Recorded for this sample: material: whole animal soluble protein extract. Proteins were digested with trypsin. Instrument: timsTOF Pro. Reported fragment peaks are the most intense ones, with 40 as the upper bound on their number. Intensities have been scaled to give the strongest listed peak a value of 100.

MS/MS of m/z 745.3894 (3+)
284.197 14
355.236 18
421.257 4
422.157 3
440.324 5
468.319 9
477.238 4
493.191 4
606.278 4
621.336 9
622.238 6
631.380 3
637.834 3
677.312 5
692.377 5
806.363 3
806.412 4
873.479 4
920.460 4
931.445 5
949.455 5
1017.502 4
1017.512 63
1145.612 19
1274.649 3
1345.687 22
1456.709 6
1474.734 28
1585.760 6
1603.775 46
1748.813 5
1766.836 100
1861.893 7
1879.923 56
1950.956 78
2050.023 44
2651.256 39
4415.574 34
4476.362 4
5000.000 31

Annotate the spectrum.
421.257	y3 +FVR
621.336	y5 +AE
692.377	y6 +A
806.412	y7 +N
920.460	y8 +N
1017.512	y9 +P
1145.612	y10 +K
1274.649	y11 +E
637.834	y11 2+
1345.687	y12 +A
1474.734	y13 +E
1603.775	y14 +E
1766.836	y15 +Y
1879.923	y16 +L
1950.956	y17 +A
2050.023	y18 +V
284.197	b3 +ALV
355.236	b4 +A
468.319	b5 +L
631.380	b6 +Y
1456.709	y13-H2O
1585.760	y14-H2O
1748.813	y15-H2O
440.324	a5
422.157	int. YEE
477.238	int. ALYE
493.191	int. YEEA

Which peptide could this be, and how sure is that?
1. ALVALYEEAEKPNNAAEFVR (near certain, 99%)